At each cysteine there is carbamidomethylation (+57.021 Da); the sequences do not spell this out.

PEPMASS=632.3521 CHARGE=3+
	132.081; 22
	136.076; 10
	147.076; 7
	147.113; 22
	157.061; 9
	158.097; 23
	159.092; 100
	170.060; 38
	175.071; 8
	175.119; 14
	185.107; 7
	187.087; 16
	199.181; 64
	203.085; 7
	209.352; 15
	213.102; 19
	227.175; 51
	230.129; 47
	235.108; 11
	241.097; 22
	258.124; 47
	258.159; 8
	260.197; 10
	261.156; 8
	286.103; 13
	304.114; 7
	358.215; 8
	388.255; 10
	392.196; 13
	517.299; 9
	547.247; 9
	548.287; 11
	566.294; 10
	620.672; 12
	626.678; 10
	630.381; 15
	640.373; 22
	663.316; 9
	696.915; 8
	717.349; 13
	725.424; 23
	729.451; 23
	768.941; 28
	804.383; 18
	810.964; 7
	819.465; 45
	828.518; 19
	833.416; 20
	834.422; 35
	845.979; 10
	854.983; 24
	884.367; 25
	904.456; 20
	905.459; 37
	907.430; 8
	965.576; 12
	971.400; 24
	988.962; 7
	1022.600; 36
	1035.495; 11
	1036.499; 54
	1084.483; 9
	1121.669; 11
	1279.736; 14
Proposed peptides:
- WATSGLGTVGHVVLEQIK - 99%
Formula: C86H139N23O25 | Calculated monoisotopic mass: 1894.0312 Da | Precursor mass error: +1.7 ppm | Cleavages seen: 16 of 17 | Neutral mass: 1894.034 Da
Assigned peaks:
mz,ion
159.092,immonium W
230.129,a2
258.124,b2
819.465,y16^2
1022.600,y9
768.941,y15^2
854.983,y17^2
729.451,y6
725.424,y14^2
640.373,y12^2
147.113,y1
828.518,y7
630.381,y5
1279.736,y12
965.576,y8
1121.669,y10
260.197,y2
388.255,y3
845.979,y17-H2O^2
626.678,prec-NH3^3
517.299,y4
696.915,y13^2

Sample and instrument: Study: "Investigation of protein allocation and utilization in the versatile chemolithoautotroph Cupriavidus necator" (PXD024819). The sample material stems from Cupriavidus necator H16. The peptides come from proteins digested with trypsin. The fragmentation method was HCD, and the measurements were made on Q Exactive HF.